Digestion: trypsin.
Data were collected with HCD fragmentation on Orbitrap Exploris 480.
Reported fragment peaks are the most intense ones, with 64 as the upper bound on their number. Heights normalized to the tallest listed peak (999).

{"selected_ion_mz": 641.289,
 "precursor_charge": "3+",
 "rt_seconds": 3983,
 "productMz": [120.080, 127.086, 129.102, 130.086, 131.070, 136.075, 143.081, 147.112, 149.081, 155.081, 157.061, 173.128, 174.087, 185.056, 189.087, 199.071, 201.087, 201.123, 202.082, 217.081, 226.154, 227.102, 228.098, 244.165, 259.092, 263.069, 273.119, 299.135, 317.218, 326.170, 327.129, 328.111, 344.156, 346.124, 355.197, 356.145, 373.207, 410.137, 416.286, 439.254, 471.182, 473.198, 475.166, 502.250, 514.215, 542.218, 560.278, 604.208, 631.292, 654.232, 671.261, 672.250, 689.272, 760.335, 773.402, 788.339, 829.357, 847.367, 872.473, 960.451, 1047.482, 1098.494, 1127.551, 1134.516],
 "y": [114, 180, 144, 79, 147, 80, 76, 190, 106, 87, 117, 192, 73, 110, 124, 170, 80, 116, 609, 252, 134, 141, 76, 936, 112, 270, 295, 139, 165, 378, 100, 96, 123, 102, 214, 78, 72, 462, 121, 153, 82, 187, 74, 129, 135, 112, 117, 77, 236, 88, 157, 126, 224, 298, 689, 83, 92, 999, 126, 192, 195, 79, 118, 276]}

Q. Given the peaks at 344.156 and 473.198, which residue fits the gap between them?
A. The residue matching the gap of 129.042 is glutamate (E), residue mass 129.043.

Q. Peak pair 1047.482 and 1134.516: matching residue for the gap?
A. Gap 87.034: serine (S), residue mass 87.032.

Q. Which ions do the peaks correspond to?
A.
y1 +K	147.112
y2 +P	244.165
y3 +E	373.207
y4 +E	502.250
y5 +E	631.292
y6 +E	760.335
y7 +S	847.367
y8 +L	960.451
y9 +S	1047.482
y10 +S	1134.516
b2 +SN	202.082
b3 +A	273.119
b4 +A	344.156
b5 +E	473.198
b7 +SE	689.272
b8 +V	788.339
y1-H2O	129.102
y1-NH3	130.086
y2-H2O	226.154
y3-H2O	355.197
y7-H2O	829.357
b2-NH3	185.056
b4-NH3	327.129
b6-H2O	542.218
b7-H2O	671.261
b7-NH3	672.250
a2	174.087
internal-AA	143.081
internal-SL-CO	173.128
internal-ES-CO	189.087
internal-ES-H2O	199.071
internal-AE	201.087
internal-SL	201.123
internal-ES	217.081
internal-EP	227.102
internal-EE	259.092
internal-ESE-H2O	328.111
internal-ESE	346.124
internal-EEP	356.145
internal-SEEE	475.166

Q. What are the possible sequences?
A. SNAAESEVSSLSEEEEPK
Match confidence: 99%
Other contenders: n/a

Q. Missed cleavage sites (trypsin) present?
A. None present.

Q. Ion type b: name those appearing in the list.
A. b2, b3, b4, b5, b7 and b8.

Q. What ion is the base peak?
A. m/z 847.367: y7, the last 7 residues (SEEEEPK), charge 1+.